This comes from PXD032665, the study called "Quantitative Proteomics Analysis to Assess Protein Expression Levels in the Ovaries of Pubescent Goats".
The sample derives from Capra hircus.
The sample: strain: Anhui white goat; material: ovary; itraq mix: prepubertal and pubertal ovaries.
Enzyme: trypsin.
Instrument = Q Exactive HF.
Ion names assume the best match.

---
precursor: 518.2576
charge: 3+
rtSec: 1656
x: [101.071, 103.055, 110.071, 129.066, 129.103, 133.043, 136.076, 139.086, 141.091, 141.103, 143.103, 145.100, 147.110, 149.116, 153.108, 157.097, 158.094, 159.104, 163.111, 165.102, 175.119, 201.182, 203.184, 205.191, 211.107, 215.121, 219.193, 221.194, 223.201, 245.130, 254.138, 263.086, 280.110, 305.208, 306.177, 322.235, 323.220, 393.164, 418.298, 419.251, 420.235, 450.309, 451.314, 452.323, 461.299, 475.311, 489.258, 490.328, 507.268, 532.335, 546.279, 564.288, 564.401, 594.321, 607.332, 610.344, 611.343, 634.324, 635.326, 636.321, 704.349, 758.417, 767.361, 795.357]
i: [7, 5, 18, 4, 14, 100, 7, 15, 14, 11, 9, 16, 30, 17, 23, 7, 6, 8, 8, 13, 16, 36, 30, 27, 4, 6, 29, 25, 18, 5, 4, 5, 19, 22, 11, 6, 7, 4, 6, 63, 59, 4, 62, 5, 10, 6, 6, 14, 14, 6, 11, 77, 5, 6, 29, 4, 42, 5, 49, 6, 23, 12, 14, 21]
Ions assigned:
- 133.043: imm(C(cam))
- 305.208: cleaved tag
- 306.177: y2++
- 420.235: b1
- 451.314: y1
- 489.258: b2-H2O
- 507.268: b2
- 546.279: b3-H2O
- 564.288: b3
- 594.321: y2-NH3
- 607.332: a4
- 611.343: y2
- 635.326: b4
- 758.417: y3
- 767.361: a5
- 795.357: b5
Candidates, best first:
  (+304.21)-N(+0.98)SGAC(+57.02)FC(+57.02)K(+304.21) (0.95)
Chemical formula: C51[13C]14H105N17[15N]2O20S2
Calculated mass: 1551.7635 Da
Precursor mass error: -8.1 ppm
Share of listed intensity explained: 46%
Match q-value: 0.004
Measured neutral mass: 1551.751 Da
Residues the ladder does not order: none